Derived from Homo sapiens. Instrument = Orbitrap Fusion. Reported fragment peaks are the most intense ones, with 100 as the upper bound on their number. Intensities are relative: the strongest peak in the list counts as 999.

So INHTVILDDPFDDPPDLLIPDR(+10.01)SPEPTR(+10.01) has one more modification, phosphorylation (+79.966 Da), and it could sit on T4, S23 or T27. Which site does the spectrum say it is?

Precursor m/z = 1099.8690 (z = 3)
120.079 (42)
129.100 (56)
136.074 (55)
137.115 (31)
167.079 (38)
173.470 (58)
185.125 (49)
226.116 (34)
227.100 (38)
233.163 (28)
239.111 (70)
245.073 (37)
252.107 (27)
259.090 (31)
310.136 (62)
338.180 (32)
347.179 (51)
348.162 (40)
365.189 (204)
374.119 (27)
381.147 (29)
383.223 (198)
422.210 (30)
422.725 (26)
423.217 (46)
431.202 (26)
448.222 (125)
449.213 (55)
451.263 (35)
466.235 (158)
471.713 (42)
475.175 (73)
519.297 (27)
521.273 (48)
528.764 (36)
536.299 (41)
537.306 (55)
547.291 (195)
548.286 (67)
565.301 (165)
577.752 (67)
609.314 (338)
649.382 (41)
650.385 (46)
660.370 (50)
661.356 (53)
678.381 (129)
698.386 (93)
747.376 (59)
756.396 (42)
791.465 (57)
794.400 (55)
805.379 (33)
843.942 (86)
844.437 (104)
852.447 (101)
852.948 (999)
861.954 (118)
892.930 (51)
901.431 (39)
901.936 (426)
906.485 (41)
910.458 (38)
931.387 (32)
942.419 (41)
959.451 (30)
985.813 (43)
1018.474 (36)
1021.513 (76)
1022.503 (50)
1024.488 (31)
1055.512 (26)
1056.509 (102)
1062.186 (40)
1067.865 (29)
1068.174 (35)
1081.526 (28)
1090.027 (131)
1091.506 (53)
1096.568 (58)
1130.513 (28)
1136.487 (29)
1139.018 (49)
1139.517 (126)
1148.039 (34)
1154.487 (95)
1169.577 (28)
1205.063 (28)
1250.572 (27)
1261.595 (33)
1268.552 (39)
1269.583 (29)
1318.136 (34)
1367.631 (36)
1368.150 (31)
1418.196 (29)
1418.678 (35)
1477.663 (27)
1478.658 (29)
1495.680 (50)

For y(3) at 383.223 and y(5) at 609.314, S23 gives a match and placement on T27 gives none. Compatible with b(4) at 466.235, b(5) at 565.301 and y(15)++ at 901.936: S23. Not compatible: T4. The modified residue is S23: INHTVILDDPFDDPPDLLIPDR(+10.01)S(+79.97)PEPTR(+10.01).

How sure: 99%
Fragment matches: [(852.948, "y(15)-H3PO4++"), (901.936, "y(15)++"), (609.314, "y(5)"), (365.189, "b(3)"), (383.223, "y(3)"), (547.291, "b(5)-H2O"), (565.301, "b(5)"), (466.235, "b(4)"), (1090.027, "y(19)-H3PO4++"), (678.381, "b(6)"), (1139.517, "y(19)++ isotope"), (448.222, "b(4)-H2O"), (844.437, "y(7)-H3PO4"), (1056.509, "y(9)-H3PO4"), (1154.487, "y(9)"), (698.386, "y(12)-H3PO4++"), (1021.513, "b(9)"), (475.175, "int(DDPF)"), (239.111, "int(HT)"), (548.286, "b(5)-H2O isotope"), (577.752, "y(9)++"), (310.136, "int(DPP)"), (747.376, "y(12)++"), (791.465, "b(7)"), (449.213, "b(4)-NH3"), (537.306, "a(5)"), (661.356, "b(6)-NH3"), (892.930, "y(15)-H2O++"), (347.179, "b(3)-H2O"), (1022.503, "b(9) isotope"), (660.370, "b(6)-H2O"), (1495.680, "b(13)"), (185.125, "y(1)"), (1139.018, "y(19)++"), (423.217, "int(PPDL)"), (650.385, "a(6)"), (471.713, "y(7)++"), (120.079, "imm F"), (906.485, "b(8)"), (942.419, "y(7)"), (649.382, "int(PPDLLI)"), (536.299, "int(PPDLL)"), (348.162, "b(3)-NH3"), (910.458, "y(16)-H3PO4++"), (227.100, "int(PE)"), (528.764, "y(9)-H3PO4++"), (451.263, "int(HTVI)"), (1418.678, "y(25)-H3PO4++ isotope"), (1318.136, "y(23)-H3PO4++"), (338.180, "int(HTV)"), (959.451, "b(17)++"), (1136.487, "y(9)-H2O"), (1418.196, "y(25)-H3PO4++"), (1478.658, "b(13)-NH3"), (1130.513, "y(19)-NH3++"), (1205.063, "y(21)-H3PO4++"), (252.107, "int(NH)"), (1477.663, "b(13)-H2O"), (422.725, "y(7)-H3PO4++")]